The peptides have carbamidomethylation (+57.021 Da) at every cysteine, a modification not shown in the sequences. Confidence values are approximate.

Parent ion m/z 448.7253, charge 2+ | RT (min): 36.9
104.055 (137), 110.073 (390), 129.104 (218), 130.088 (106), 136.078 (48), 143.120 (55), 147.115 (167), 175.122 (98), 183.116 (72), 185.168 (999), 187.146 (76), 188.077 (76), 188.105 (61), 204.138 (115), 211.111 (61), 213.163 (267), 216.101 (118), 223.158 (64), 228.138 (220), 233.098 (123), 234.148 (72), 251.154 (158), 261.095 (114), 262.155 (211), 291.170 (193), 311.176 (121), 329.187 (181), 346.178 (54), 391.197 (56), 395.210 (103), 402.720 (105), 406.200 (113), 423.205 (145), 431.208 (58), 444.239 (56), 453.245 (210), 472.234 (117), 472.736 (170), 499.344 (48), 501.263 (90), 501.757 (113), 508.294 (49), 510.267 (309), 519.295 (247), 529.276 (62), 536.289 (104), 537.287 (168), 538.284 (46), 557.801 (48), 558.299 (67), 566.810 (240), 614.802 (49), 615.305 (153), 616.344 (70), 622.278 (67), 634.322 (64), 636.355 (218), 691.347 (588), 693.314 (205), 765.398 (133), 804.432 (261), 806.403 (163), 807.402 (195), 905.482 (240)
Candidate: MEVTNFR - 0.90
Modified residues: none
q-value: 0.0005
Measured neutral mass: 895.436 Da
Residues the ladder does not order: T4-F6
What each peak is: 636.355 y5 | 537.287 y4 | 104.055 immonium M | 765.398 y6 | 233.098 a2 | 261.095 b2 | 175.122 y1
Probable co-eluting peptide: LGDIHLATDDGSK/3 at m/z 447.90, with 147.115 y1 | 234.148 y2 | 291.170 y3 | 406.200 y4 | 536.289 b5 | 622.278 y6 | 693.314 y7 | 806.403 y8

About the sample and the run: Sample details: material: bacterial cells; medium: meat simulation medium; time: exponential growth phase. Proteins were subjected to digestion with trypsin. The spectra come from Q Exactive HF-X, and fragmentation was by HCD.